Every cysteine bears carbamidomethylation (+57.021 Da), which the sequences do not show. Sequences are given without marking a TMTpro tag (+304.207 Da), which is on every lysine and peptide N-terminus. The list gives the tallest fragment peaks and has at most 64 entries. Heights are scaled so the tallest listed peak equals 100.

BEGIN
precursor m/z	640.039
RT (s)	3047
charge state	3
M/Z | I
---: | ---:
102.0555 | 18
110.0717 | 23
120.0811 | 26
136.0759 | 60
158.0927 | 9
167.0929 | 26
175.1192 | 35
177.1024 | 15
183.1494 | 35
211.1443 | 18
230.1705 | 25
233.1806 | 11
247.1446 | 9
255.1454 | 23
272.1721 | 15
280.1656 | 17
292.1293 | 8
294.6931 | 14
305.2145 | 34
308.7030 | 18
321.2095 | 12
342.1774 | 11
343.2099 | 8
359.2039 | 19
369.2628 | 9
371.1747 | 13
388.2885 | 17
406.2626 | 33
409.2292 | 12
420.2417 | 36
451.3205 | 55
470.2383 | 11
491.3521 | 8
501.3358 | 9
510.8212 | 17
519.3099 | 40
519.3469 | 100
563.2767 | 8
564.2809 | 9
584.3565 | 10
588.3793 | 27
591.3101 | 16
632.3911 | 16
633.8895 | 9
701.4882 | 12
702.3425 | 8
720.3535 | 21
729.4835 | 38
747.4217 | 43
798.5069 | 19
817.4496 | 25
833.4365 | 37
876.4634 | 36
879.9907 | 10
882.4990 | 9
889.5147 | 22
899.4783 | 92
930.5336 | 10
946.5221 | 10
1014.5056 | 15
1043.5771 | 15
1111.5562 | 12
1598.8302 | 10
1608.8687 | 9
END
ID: TLPLCVIGGDHK
Certainty: 0.99
Other possibilities: none close
Chemical formula: C73[13C]14H146N18[15N]4O23S
Bond coverage: 8 of 11
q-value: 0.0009
Taxon: Homo sapiens
Measured neutral mass: 1917.095 Da
Peak annotations: 451.32 (y1 +K); 588.38 (y2 +H); 294.69 (y2^2); 817.45 (y5 +GGD); 409.23 (y5^2); 930.53 (y6 +I); 406.26 (b1 +T); 519.35 (b2 +L); 729.48 (b4 +PL); 889.51 (b5 +C); 501.34 (b2-H2O); 491.35 (a2); 701.49 (a4); 371.17 (int PLC); 110.07 (imm H); 305.21 (whole tag)

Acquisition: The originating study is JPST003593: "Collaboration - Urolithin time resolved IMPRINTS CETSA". Sampled organism(s): Homo sapiens. The sample: strain: HEK293; material: cells; fraction: 18. Proteolytic enzyme: trypsin. Instrument = Q Exactive; fragmentation = HCD.